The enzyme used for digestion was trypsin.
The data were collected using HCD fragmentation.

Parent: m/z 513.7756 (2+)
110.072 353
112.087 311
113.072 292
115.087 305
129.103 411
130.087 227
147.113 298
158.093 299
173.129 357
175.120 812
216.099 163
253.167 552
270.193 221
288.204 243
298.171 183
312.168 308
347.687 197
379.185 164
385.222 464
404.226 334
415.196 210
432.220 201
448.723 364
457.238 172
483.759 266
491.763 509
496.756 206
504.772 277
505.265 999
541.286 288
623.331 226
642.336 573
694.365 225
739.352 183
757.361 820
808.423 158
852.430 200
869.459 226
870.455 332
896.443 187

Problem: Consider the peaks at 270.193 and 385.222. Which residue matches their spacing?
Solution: The residue mass of aspartate (D) is 115.027, which matches the gap of 115.029.

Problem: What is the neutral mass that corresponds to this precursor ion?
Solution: The neutral mass is 1025.537 Da, from (m/z − 1.00728) × 2.

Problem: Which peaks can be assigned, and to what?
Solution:
- y1 +R, 175.12
- y4 +ATG, 404.23
- y5 +H, 541.29
- y6 +T, 642.34
- y7 +D, 757.36
- y7 2+, 379.19
- y8 2+ +R, 457.24
- b2 +IR, 270.19
- b3 +D, 385.22
- b5 +TH, 623.33
- b5 2+, 312.17
- b6 +A, 694.37
- b6 2+, 347.69
- b8 +TG, 852.43
- y1-NH3, 158.09
- y7-H2O, 739.35
- y8-NH3, 896.44
- y8-NH3 2+, 448.72
- b2-NH3, 253.17
- prec-H2O 2+, 504.77
- prec-NH3 2+, 505.27
- imm(H), 110.07
- imm(R-NH3), 112.09

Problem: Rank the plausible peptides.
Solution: IRDTHATGR
Match confidence: confident
Not ruled out: -

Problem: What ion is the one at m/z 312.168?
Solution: m/z 312.168 corresponds to b5 2+, i.e. the first 5 residues (IRDTH), charge 2+.

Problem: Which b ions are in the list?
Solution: b2, b3, b5, b6 and b8.

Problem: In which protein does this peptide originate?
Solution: phosphoribosylformylglycinamidine synthase (LOC123045329, A0A3B6C6Q7), residues 430 to 438; it is shared, with other genes numbering 4.